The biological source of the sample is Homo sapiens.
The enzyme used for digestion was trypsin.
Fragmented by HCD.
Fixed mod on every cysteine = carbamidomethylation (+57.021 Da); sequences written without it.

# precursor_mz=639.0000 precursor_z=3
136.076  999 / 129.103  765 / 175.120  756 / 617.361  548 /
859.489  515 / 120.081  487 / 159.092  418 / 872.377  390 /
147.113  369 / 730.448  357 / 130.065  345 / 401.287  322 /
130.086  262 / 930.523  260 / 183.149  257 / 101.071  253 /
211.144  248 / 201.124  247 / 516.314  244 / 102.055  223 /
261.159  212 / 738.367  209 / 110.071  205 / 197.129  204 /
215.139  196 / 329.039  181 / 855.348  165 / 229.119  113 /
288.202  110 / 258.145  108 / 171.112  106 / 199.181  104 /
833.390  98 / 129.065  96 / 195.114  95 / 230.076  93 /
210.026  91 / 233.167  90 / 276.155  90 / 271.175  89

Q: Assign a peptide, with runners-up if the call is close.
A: KQEQEDNLAEITN(deam)LLR (high, 99%)

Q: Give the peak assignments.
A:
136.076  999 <n/a> / 129.103  765 <n/a> / 175.120  756 <y1> / 617.361  548 <y5> /
859.489  515 <y7> / 120.081  487 <b2-H2O²⁺> / 159.092  418 <n/a> / 872.377  390 <b7> /
147.113  369 <n/a> / 730.448  357 <y6> / 130.065  345 <n/a> / 401.287  322 <y3> /
130.086  262 <n/a> / 930.523  260 <y8> / 183.149  257 <n/a> / 101.071  253 <immonium Q> /
211.144  248 <n/a> / 201.124  247 <n/a> / 516.314  244 <y4> / 102.055  223 <immonium E> /
261.159  212 <n/a> / 738.367  209 <n/a> / 110.071  205 <n/a> / 197.129  204 <n/a> /
215.139  196 <n/a> / 329.039  181 <n/a> / 855.348  165 <b7-NH3> / 229.119  113 <n/a> /
288.202  110 <y2> / 258.145  108 <n/a> / 171.112  106 <n/a> / 199.181  104 <n/a> /
833.390  98 <n/a> / 129.065  96 <n/a> / 195.114  95 <n/a> / 230.076  93 <n/a> /
210.026  91 <n/a> / 233.167  90 <n/a> / 276.155  90 <n/a> / 271.175  89 <y2-NH3>

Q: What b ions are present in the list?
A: b7.

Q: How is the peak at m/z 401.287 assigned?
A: At m/z 401.287: y3, corresponding to the last 3 residues (LLR), charge 1+.